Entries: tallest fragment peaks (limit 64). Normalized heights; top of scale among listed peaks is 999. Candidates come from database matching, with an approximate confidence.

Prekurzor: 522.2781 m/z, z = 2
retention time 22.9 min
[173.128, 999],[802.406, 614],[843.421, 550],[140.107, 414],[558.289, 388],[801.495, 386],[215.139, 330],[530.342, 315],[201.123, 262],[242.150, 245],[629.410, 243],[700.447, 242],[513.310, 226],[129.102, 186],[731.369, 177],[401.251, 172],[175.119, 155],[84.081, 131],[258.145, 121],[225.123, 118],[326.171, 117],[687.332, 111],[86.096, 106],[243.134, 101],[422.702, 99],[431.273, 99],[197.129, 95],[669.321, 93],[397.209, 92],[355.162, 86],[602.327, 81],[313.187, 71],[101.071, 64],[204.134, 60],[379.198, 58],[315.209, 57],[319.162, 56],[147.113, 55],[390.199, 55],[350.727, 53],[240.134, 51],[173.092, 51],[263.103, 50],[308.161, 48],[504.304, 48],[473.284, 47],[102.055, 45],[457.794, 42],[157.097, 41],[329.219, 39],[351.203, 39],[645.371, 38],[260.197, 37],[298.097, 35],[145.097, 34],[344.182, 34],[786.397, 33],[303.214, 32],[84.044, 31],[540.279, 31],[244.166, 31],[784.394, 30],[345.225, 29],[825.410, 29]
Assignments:
m/z 802.406: y7
m/z 242.150: b2
m/z 731.369: y6
m/z 175.119: y1
m/z 225.123: b2-NH3
m/z 602.327: y5
m/z 313.187: b3
m/z 101.071: immonium Q
m/z 473.284: y4
m/z 102.055: immonium E
m/z 84.044: immonium E-H2O
m/z 784.394: y7-H2O
m/z 345.225: y3
Peptide candidates:
1. GK(prop)AEEQAVR	highly likely, 85%
2. another sequence or form	less likely, 15%
Modified residues: propionylation on K2 | Molecular formula: C43H74N14O16 | Theoretical neutral mass: 1042.5407 Da | Backbone bonds with an ion: 6 of 8 | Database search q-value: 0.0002 | Source protein: Plectin (PLEC, Q15149) | Species: Homo sapiens | Residues the ladder does not order: G1-K2, A7-V8

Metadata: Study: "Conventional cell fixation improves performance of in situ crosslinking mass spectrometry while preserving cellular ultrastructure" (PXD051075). The study covers Escherichia coli and Homo sapiens. Sample conditions: strain: A549; material: cells; treatment: no fixation; dose: 1 mM labeling reagent; time: 30 min labeling; medium: Ham's F-12K with 10% FBS. enzyme=trypsin. The instrument in this experiment was Orbitrap Eclipse; ions were fragmented by HCD.